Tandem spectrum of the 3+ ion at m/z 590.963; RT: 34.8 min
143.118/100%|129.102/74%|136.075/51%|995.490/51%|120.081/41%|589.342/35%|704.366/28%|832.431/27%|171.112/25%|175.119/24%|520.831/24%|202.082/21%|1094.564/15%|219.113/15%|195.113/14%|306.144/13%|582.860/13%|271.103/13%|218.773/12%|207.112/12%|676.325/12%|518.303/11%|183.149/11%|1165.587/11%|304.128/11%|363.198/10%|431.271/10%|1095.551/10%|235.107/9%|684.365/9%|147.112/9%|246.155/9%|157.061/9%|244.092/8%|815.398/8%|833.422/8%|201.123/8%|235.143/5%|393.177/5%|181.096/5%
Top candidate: GINSSFAVYQDASGKAR
Estimated probability: 99%
PTMs: none; Molecular formula: C76H119N23O26; Explained intensity: 67%; Bond coverage: 11 of 16; Order not fixed by the main ion series: G1-I2, N3-F6, G14-K15
Interpreted peaks:
143.118	a2
136.075	Imm-Y
995.490	y9
120.081	Imm-F
589.342	y6
704.366	y7
832.431	y8
171.112	b2
175.119	y1
202.082	internal NS
1094.564	y10
219.113	internal FA
306.144	internal SFA
207.112	internal SF-CO
518.303	y5
1165.587	y11
431.271	y4
235.107	internal SF
246.155	y2
244.092	internal QD
815.398	y8-NH3
393.177	internal SSFA

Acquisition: The peptides come from proteins digested with trypsin. Spectra were recorded on Q Exactive using HCD fragmentation.